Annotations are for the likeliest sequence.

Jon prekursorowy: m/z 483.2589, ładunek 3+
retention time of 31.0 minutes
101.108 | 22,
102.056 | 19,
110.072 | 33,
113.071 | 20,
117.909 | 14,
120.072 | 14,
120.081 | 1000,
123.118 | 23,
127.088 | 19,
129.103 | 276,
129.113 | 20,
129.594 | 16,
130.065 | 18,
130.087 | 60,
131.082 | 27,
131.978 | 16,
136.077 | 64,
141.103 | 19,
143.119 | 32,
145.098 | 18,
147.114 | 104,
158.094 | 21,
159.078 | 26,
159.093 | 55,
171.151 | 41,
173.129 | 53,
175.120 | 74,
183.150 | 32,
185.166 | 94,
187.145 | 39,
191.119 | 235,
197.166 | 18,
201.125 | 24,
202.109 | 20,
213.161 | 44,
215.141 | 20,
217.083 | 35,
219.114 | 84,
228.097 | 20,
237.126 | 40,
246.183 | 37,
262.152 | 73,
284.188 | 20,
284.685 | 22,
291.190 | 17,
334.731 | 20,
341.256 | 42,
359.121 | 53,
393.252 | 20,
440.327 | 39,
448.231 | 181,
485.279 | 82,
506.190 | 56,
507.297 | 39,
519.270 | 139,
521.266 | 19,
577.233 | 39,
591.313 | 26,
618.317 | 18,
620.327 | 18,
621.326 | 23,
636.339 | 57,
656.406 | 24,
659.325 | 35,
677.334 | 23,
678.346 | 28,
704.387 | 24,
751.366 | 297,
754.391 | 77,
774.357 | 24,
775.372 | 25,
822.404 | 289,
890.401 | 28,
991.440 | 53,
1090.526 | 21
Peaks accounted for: 175.120 y1, 262.152 y2, 448.231 y3, 519.270 y4, 620.327 y5, 677.334 y6, 341.256 b3, 440.327 b4, 656.406 b6, 158.094 y1-NH3, 659.325 y6-H2O, 774.357 y7-H2O, 754.391 b7-NH3, 101.108 a1, 129.113 Imm-R, 159.093 Imm-W
Leading candidate: KLVVTDDGTAWSR
Certainty: 0.99
Elemental formula: C63H102N18O21
Share of listed intensity explained: 18%
Cleavages seen: 9 of 12
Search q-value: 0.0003
Protein: MICOS complex subunit MIC12 (MIC12, P38341)
Species: Saccharomyces cerevisiae
Order not shown by the fragments: K1-V3, T5-D6

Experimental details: The sample was obtained from Saccharomyces cerevisiae. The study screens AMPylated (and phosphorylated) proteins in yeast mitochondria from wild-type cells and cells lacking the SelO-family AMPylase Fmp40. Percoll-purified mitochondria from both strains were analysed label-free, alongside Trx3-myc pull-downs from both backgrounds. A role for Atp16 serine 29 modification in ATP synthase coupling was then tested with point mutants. The digesting enzyme was trypsin. The spectra were recorded with HCD fragmentation.